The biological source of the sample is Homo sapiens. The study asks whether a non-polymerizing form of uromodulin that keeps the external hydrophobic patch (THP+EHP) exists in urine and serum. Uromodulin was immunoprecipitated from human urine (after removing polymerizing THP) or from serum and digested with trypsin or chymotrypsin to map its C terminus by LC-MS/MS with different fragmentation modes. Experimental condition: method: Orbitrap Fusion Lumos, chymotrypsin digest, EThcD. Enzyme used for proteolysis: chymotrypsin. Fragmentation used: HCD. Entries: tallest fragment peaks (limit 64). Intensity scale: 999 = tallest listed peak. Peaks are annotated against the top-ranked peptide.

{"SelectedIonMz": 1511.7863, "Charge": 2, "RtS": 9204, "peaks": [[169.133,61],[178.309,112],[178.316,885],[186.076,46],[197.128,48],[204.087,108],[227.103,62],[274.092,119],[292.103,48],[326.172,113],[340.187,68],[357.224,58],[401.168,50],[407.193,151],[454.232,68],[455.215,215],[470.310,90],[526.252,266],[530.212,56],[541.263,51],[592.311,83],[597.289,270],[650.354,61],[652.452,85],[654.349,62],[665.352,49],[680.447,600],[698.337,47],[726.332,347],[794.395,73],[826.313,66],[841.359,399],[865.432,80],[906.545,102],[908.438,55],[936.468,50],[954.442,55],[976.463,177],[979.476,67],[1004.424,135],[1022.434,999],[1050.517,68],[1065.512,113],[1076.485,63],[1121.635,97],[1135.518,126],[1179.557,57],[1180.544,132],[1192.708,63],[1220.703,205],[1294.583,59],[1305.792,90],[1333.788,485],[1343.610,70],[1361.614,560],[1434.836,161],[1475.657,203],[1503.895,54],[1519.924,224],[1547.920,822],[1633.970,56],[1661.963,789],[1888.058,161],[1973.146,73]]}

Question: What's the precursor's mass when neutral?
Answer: 3021.558 Da; that is (m/z − 1.00728) times 2.

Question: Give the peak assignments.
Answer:
m/z 826.313: y7
m/z 1022.434: y9 +PV
m/z 1135.518: y10 +L
m/z 1361.614: y12 +PE
m/z 1475.657: y13 +N
m/z 357.224: b3 +LSR
m/z 470.310: b4 +L
m/z 680.447: b6 +PI
m/z 906.545: b8 +PE
m/z 1121.635: b10 +SQ
m/z 1220.703: b11 +V
m/z 1333.788: b12 +I
m/z 1434.836: b13 +T
m/z 1547.920: b14 +I
m/z 1661.963: b15 +N
m/z 1888.058: b17 +PE
m/z 1004.424: y9-H2O
m/z 1343.610: y12-H2O
m/z 652.452: a6
m/z 1192.708: a11
m/z 1305.792: a12
m/z 1519.924: a14
m/z 1633.970: a15
m/z 169.133: int(PV-CO)
m/z 197.128: int(PV)
m/z 227.103: int(PE)
m/z 326.172: int(PVE)
m/z 340.187: int(IPE)
m/z 401.168: int(EEAA)
m/z 454.232: int(INPE)
m/z 455.215: int(PVEE)
m/z 526.252: int(PVEEA)
m/z 541.263: int(PESQV)
m/z 597.289: int(PVEEAA)
m/z 654.349: int(PESQVI)
m/z 665.352: int(PELPVE)

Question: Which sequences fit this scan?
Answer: LSRLPIPESQVITINPELPVEEAAEDY
Confidence: 99%

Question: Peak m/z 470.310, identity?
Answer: The signal at m/z 470.310 is annotated b4: the first 4 residues (LSRL), charge 1+.

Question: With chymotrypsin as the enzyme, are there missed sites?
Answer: No cut occurred after L1, so the count is 1.

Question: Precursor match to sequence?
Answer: Taking 1511.7846 as the calculated m/z, the error equals +1.1 ppm.